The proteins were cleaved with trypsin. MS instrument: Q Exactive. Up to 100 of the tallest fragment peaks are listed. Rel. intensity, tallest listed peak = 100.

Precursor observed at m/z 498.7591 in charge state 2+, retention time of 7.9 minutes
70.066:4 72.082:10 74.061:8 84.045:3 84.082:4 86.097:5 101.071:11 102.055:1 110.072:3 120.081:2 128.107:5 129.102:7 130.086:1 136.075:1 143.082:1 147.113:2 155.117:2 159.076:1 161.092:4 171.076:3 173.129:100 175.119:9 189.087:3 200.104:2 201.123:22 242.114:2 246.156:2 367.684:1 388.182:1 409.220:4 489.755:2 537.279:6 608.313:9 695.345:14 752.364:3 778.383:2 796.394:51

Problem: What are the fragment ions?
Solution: 175.119 is y1 +R, 246.156 is y2 +A, 409.220 is y3 +Y, 537.279 is y4 +Q, 608.313 is y5 +A, 695.345 is y6 +S, 796.394 is y7 +T, 201.123 is b2 +TV, 778.383 is y7-H2O, 74.061 is a1, 173.129 is a2, 489.755 is parent-H2O²⁺, 159.076 is SA internal, 161.092 is TS-CO internal, 171.076 is TS-H2O internal, 189.087 is TS internal, 200.104 is AQ internal, 388.182 is TSAQ internal, 72.082 is V immonium, 84.045 is Q-NH3 immonium, 101.071 is Q immonium, 136.075 is Y immonium

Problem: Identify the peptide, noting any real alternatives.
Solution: TVTSAQYAR 0.99

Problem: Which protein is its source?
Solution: Receptor family ligand-binding protein (MXAN_1262, Q1DCV4), residues 248 to 256.

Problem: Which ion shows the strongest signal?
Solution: The peak at m/z 173.129 belongs to a2, i.e. the first 2 residues (TV), charge 1+, minus CO.